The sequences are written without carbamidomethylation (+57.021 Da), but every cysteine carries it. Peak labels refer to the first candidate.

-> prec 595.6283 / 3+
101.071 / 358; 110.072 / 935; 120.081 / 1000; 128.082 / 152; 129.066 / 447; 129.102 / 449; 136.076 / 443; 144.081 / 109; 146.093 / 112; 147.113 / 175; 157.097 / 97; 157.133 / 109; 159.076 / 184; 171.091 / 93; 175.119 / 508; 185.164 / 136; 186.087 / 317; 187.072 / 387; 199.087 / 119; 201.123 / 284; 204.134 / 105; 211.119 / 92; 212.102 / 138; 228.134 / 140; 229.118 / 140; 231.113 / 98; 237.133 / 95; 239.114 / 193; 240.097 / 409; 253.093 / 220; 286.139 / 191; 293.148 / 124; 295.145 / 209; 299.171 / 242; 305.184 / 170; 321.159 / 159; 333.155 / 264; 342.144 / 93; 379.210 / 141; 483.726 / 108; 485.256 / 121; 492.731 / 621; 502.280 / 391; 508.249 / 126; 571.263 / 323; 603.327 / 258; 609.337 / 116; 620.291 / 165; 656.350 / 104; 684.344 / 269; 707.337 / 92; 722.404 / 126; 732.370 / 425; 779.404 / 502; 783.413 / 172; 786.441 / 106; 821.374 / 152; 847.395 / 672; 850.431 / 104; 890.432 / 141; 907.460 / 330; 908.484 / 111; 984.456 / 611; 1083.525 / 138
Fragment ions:
* 175.119 = y1 +R
* 502.280 = y4 +PMV
* 603.327 = y5 +T
* 732.370 = y6 +E
* 847.395 = y7 +D
* 984.456 = y8 +H
* 492.731 = y8++
* 1083.525 = y9 +V
* 485.256 = y4-NH3
* 483.726 = y8-H2O++
* 239.114 = b2-H2O
* 240.097 = b2-NH3
* 571.263 = b5-H2O
* 684.344 = b6-H2O
* 783.413 = b7-H2O
* 101.071 = a1
* 186.087 = internal GQ
* 237.133 = internal VH
* 253.093 = internal HD
* 299.171 = internal GQL
* 333.155 = internal QFG
* 110.072 = imm H
* 120.081 = imm F
Assignment: QQFGQLVHDETPMVR, 99%
Formula: C77H121N23O24S
Calculated monoisotopic mass: 1783.8676 Da
Precursor mass error: -2.5 ppm
Share of listed intensity explained: 54%
Backbone bonds with an ion: 7 of 14
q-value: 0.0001
Protein's organism: Neurospora crassa
Measured neutral mass: 1783.863 Da
Order not shown by the fragments: Q1-L6, P12-V14

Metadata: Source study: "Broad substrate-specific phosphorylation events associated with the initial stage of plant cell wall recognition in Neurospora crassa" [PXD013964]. Species sampled: Neurospora crassa. The sample: strain: FGSC 2489; genotype: wild type; medium: Vogel's salts, pre-grown on 2% sucrose; treatment: glucomannodextrins; dose: 2 mM; time: 2 minute. Proteins were digested with trypsin. The measurements were made on Q Exactive.